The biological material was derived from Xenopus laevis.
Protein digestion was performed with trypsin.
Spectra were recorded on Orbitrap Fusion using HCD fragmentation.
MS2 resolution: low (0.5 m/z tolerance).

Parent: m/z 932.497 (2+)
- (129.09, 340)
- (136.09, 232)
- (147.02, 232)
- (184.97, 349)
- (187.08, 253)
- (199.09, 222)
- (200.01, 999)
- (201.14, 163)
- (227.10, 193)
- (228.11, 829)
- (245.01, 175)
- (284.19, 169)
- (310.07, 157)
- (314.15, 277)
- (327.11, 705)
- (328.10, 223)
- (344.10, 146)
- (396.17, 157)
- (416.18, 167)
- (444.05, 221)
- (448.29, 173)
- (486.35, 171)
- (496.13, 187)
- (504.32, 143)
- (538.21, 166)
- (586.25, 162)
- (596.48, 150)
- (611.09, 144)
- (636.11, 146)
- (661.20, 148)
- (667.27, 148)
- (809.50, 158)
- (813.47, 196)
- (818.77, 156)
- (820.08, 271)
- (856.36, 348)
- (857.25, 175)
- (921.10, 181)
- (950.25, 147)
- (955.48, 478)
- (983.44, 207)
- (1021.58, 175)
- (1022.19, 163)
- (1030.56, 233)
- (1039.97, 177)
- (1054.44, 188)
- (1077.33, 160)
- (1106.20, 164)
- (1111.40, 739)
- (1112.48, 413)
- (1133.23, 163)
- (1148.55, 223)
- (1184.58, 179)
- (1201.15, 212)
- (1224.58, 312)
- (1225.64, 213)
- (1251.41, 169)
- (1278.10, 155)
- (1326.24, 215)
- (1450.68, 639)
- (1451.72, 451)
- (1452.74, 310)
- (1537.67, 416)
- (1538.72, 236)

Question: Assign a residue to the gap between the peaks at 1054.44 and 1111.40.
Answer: Delta = 56.96; match: glycine (G) (residue mass 57.02).

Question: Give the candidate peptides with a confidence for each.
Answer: NLVSPELGVVFFNTAEK (very high)

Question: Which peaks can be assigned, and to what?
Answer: 200.01 (a2+), 228.11 (b2+), 1111.40 (y10+), 327.11 (b3+), 1450.68 (y13+), 955.48 (y8+), 1451.72 (y13+ isotope), 1537.67 (y14+), 1112.48 (y10+ isotope), 856.36 (y7+), 129.09 (y1-H2O+), 1224.58 (y11+), 1538.72 (y14+ isotope), 147.02 (y1+), 1225.64 (y11+ isotope), 1054.44 (y9+), 857.25 (y7+ isotope), 448.29 (y4+), 396.17 (b4-H2O+), 310.07 (b3-NH3+), 818.77 (y15++)

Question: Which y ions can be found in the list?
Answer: y1, y4, y7, y8, y9, y10, y11, y13, y14 and y15.

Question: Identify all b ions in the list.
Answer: b2 and b3.